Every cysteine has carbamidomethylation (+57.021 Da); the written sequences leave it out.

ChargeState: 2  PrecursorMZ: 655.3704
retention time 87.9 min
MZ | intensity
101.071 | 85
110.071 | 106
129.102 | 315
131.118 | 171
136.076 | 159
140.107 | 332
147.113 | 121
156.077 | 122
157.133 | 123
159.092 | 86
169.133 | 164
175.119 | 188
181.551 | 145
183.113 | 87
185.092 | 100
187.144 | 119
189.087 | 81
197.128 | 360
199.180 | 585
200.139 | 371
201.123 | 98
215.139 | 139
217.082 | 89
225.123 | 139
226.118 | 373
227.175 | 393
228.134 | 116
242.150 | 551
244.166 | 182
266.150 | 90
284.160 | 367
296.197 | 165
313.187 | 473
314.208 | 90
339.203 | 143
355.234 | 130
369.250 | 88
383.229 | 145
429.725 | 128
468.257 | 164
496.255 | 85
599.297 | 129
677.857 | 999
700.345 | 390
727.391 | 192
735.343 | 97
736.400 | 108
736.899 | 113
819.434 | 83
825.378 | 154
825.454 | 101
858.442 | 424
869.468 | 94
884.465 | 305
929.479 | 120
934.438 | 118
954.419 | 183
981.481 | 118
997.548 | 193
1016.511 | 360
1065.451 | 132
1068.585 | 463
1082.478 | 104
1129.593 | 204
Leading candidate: LQALK(+56.03)TMK(+56.03)QH
Probability correct: 90%
Other contenders: none
Modified residues: propionylation on K5 and propionylation on K8
Monoisotopic mass: 1308.7224 Da
Precursor error: +2.9 ppm
Matched intensity: 25%
Backbone bonds with an ion: 7 of 9
Protein match: CAAX prenyl protease 1 homolog (ZMPSTE24, O75844)
Position in protein: 466-475
Measured neutral mass: 1308.726 Da
Peak assignments:
101.071	imm(Q)
110.071	imm(H)
156.077	y1
225.123	b2-NH3
242.150	b2
313.187	b3
369.250	internal ALK(+56.03)
468.257	y3
599.297	y4
700.345	y5
825.454	b7-NH3
884.465	y6
997.548	y7
1068.585	y8

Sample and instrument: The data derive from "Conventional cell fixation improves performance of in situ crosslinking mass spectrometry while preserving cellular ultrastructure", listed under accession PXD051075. Organisms in this study: Escherichia coli and Homo sapiens. Live, formaldehyde-fixed or fixed+permeabilized A549 cells labeled with 1 mM NHS ester for 30 min, Tris-quenched, formaldehyde reversed by boiling, SP3 cleanup, trypsin digest, C18 ZipTip; nanoLC C18 50 cm, Orbitrap Eclipse DDA stepped HCD. Experimental condition: strain: A549; material: cells; treatment: 4% formaldehyde fixation; dose: 1 mM labeling reagent; time: 30 min labeling; medium: Ham's F-12K with 10% FBS. Protein digestion was performed with trypsin. Acquisition: HCD on Orbitrap Eclipse.